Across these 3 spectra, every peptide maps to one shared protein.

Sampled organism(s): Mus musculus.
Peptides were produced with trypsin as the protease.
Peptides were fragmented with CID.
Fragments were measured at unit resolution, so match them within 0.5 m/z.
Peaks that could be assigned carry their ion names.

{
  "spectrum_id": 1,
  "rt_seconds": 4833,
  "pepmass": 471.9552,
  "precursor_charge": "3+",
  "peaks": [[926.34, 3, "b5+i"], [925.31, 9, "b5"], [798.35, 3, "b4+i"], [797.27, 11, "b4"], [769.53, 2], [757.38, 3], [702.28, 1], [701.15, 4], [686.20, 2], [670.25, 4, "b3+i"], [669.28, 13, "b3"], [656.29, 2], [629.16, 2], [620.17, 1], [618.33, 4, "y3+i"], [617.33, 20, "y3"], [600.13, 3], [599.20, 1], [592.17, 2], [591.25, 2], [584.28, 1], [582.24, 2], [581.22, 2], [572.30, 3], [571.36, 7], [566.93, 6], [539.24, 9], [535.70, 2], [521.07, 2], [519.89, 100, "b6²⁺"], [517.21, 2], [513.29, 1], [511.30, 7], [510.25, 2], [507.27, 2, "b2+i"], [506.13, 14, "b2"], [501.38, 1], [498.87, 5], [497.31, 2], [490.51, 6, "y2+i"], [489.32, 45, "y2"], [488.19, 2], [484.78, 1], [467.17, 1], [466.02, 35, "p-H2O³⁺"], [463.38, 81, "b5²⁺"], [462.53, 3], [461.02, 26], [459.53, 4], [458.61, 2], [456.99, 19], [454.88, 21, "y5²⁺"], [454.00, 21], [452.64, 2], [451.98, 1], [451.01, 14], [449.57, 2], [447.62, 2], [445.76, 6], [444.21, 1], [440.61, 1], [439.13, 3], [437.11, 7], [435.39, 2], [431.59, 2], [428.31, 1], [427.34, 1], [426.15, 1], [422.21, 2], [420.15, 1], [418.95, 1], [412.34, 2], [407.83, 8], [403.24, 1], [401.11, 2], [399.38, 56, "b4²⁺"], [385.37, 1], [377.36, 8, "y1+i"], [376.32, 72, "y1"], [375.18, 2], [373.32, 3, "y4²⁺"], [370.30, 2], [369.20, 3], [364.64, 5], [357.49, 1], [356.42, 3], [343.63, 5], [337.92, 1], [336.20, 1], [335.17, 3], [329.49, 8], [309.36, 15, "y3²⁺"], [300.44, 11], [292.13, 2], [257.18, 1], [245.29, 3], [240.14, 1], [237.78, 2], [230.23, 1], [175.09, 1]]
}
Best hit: [TMT6plex]-LYYQQLK[TMT6plex]
How sure: 0.99
Lower-ranked matches: none

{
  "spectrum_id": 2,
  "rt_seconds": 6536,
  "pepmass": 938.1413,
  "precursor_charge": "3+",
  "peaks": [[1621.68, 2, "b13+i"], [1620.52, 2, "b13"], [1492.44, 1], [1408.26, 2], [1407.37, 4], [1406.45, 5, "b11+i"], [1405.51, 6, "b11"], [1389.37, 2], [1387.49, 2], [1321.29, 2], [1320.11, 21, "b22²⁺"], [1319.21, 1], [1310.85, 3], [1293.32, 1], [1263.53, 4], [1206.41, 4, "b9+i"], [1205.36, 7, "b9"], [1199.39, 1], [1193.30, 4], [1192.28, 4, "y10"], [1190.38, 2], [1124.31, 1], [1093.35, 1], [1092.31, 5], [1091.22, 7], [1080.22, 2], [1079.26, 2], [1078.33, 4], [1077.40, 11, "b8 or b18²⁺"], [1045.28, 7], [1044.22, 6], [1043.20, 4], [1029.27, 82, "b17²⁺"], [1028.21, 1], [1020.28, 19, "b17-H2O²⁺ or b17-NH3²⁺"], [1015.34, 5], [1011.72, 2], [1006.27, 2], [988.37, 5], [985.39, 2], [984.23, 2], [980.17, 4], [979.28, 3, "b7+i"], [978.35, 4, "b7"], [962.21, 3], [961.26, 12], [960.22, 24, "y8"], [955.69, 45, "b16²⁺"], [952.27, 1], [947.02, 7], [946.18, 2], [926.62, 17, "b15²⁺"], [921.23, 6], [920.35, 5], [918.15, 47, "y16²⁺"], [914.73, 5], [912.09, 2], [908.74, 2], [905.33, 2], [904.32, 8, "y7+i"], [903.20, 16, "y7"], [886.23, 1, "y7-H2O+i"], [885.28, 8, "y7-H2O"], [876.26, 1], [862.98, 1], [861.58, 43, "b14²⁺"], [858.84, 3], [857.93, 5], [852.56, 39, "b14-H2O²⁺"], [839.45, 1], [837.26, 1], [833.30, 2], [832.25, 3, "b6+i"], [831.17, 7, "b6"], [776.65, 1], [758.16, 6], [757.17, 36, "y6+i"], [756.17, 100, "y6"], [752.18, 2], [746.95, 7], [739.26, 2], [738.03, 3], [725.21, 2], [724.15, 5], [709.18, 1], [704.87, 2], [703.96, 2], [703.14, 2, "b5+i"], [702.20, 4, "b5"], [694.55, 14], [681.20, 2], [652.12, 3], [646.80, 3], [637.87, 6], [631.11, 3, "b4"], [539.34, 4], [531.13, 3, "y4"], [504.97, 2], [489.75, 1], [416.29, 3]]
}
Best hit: [TMT6plex]-NSSLAEFVQSLSQTMGFPQDQIR
How sure: 0.99
Lower-ranked matches: none

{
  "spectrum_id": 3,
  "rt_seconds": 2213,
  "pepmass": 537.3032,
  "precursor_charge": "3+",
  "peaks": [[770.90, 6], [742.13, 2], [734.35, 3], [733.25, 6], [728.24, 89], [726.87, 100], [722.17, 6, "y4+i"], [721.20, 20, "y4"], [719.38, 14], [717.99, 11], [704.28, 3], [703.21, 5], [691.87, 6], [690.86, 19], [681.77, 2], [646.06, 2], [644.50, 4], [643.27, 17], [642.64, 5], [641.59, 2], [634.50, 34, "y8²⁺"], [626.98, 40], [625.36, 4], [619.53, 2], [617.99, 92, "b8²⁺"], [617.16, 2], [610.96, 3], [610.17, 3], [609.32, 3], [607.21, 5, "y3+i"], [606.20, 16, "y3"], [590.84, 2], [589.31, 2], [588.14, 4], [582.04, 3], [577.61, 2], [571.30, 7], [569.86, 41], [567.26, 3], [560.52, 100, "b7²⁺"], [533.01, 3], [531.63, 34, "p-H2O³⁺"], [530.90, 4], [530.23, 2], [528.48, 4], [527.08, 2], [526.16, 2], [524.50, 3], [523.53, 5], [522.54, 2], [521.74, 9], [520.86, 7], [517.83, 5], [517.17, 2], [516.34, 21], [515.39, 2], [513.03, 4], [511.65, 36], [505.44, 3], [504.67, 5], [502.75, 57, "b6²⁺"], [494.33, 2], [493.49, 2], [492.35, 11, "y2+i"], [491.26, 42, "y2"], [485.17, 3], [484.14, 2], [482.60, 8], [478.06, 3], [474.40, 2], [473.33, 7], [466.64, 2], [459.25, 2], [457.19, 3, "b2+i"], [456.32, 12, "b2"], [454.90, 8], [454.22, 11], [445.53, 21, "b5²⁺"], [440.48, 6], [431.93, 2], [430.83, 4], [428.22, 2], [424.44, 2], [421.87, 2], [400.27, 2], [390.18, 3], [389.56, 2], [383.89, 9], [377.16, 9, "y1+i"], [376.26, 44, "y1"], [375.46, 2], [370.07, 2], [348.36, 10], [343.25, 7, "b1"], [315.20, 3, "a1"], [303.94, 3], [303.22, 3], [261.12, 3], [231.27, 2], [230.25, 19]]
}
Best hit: [TMT6plex]-IINYRDDDK[TMT6plex]
How sure: 0.99
Lower-ranked matches: none

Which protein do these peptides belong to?
Ubiquitin carboxyl-terminal hydrolase 7 (Usp7, Q6A4J8).

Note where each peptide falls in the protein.
IINYRDDDK (141-149), NSSLAEFVQSLSQTMGFPQDQIR (600-622), LYYQQLK (877-883).

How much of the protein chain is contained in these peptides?
4% coverage, from 39 of 1103 residues.